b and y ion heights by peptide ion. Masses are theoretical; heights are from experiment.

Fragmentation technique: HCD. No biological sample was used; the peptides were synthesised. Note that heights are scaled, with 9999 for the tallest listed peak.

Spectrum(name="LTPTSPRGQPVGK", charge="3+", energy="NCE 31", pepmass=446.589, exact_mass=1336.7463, data={147.113: (2680, "y1"), 152.105: (1048, "y3++"), 204.134: (3703, "y2"), 215.139: (2702, "b2"), 400.255: (1352, "y4"), 419.748: (432, "y8++"), 463.264: (1871, "y9++"), 513.788: (4274, "y10++"), 562.315: (9999, "y11++"), 612.838: (846, "y12++"), 838.489: (1007, "y8"), 925.521: (1221, "y9"), 1026.569: (637, "y10")})

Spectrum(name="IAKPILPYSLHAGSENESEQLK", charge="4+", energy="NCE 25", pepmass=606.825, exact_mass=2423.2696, data={147.113: (802, "y1"), 185.128: (319, "b2"), 260.197: (229, "y2"), 302.669: (264, "y5++"), 313.223: (350, "b3"), 318.726: (2754, "b6++"), 367.252: (1669, "b7++"), 517.298: (1920, "y4"), 523.360: (2174, "b5"), 564.642: (304, "b16+++"), 596.951: (7275, "y16+++"), 604.330: (5361, "y5"), 607.656: (806, "b17+++"), 636.444: (4936, "b6"), 664.807: (296, "y12++"), 704.692: (314, "y19+++"), 721.350: (268, "y13++"), 733.373: (1517, "y6"), 747.390: (410, "y20+++"), 764.866: (1909, "y14++"), 789.438: (3408, "b15++"), 846.459: (5537, "b16++"), 847.416: (1225, "y7"), 894.924: (9999, "y16++"), 910.981: (1312, "b17++"), 1056.534: (802, "y19++")})

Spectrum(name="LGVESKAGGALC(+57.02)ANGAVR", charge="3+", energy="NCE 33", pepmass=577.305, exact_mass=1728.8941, data={171.113: (3823, "b2"), 175.119: (6894, "y1"), 274.187: (1501, "y2"), 402.246: (4128, "y4"), 516.289: (5136, "y5"), 572.295: (2115, "b12++"), 587.326: (7294, "y6"), 622.830: (1345, "y13++"), 666.346: (2566, "y14++"), 730.867: (3584, "y15++"), 747.357: (9999, "y7"), 780.402: (2109, "y16++"), 808.912: (4226, "y17++"), 860.441: (2656, "y8"), 870.468: (3369, "b10"), 931.478: (1120, "y9"), 988.499: (1848, "y10"), 1045.521: (5527, "y11"), 1116.558: (4450, "y12")})

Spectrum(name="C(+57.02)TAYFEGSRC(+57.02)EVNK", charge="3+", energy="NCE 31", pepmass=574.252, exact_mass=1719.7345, data={147.113: (1422, "y1"), 261.156: (1493, "y2"), 262.086: (2202, "b2"), 333.123: (1263, "b3"), 360.224: (499, "y3"), 475.230: (1474, "y8++"), 496.186: (124, "b4"), 539.751: (1462, "y9++"), 613.285: (5014, "y10++"), 649.297: (121, "y5"), 681.266: (129, "b11++"), 694.817: (5395, "y11++"), 730.335: (9999, "y12++"), 780.859: (2439, "y13++"), 892.431: (138, "y7"), 949.452: (823, "y8"), 1072.452: (97, "b9"), 1078.495: (821, "y9"), 1225.563: (451, "y10")})